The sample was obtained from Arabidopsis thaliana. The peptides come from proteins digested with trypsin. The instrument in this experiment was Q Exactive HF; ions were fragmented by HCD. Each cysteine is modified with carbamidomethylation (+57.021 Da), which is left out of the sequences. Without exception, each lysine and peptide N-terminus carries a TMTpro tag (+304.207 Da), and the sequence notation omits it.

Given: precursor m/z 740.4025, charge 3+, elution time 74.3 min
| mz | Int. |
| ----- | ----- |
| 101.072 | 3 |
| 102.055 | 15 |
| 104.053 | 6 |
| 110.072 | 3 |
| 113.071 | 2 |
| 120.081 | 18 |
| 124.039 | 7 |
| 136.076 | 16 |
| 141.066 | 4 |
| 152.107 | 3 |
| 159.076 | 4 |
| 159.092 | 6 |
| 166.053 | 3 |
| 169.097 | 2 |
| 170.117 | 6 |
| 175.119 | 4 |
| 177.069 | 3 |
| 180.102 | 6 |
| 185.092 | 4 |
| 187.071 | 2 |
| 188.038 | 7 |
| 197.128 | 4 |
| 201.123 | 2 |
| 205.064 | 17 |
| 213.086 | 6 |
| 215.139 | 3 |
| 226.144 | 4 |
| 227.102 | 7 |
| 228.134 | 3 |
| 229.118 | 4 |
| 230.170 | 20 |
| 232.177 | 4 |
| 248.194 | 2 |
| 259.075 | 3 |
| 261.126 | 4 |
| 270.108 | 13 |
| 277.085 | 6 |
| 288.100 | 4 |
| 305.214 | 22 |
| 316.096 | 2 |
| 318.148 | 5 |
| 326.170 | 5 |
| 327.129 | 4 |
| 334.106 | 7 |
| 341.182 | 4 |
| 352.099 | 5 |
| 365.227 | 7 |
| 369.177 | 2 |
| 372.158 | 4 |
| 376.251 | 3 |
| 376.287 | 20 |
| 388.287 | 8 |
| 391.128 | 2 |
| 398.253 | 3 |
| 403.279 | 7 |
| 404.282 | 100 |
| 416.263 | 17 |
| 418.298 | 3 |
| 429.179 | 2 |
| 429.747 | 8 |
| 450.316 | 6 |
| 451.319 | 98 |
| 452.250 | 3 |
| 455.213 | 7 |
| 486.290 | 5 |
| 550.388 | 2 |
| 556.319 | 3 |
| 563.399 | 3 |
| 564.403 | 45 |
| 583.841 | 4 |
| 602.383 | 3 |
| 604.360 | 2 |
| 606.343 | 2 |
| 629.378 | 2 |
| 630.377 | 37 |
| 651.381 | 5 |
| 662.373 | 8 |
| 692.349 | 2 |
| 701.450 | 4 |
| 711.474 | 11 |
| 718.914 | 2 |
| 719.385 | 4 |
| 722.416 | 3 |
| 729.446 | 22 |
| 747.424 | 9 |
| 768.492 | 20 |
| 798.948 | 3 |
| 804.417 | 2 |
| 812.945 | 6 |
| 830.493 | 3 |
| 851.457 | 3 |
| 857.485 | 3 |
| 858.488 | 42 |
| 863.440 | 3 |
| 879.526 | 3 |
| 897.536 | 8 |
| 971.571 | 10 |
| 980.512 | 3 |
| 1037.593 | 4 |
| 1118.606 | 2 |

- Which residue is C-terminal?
  Lysine, K.

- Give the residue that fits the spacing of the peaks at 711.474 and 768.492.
  Here the gap is 57.018, a match for glycine (G) with its residue mass of 57.021.

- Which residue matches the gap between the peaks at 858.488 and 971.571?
  Taking the difference yields 113.083, in agreement with leucine or isoleucine (L/I), residue mass 113.084.

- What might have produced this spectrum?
  VPEVELM(+15.99)GM(+15.99)EGFIK
Estimated probability: 99%

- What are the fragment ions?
  451.319 y1 | 564.403 y2 | 711.474 y3 | 768.492 y4 | 897.536 y5 | 404.282 b1 | 630.377 b3 | 729.446 b4 | 858.488 b5 | 971.571 b6 | 1118.606 b7 | 879.526 y5-18 | 1037.593 y7-64 | 376.287 a1 | 602.383 a3 | 701.450 a4 | 830.493 a5 | 159.076 internal EG-28 | 177.069 internal M(+15.99)G-28 | 187.071 internal EG | 201.123 internal EV-28 | 205.064 internal M(+15.99)G | 227.102 internal PE | 229.118 internal EV | 259.075 internal M(+15.99)E-18 | 261.126 internal LM(+15.99) | 277.085 internal M(+15.99)E | 316.096 internal GM(+15.99)E-18 | 318.148 internal LM(+15.99)G | 326.170 internal PEV | 334.106 internal GM(+15.99)E | 352.099 internal M(+15.99)GM(+15.99) | 391.128 internal GM(+15.99)EG | 455.213 internal PEVE | 102.055 Imm-E | 104.053 Imm-M | 120.081 Imm-F | 305.214 cleaved tag

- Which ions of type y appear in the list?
  y1, y2, y3, y4 and y5.

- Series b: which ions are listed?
  b1, b3, b4, b5, b6 and b7.

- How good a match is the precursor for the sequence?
  Computed m/z 740.4031, giving -0.8 ppm error.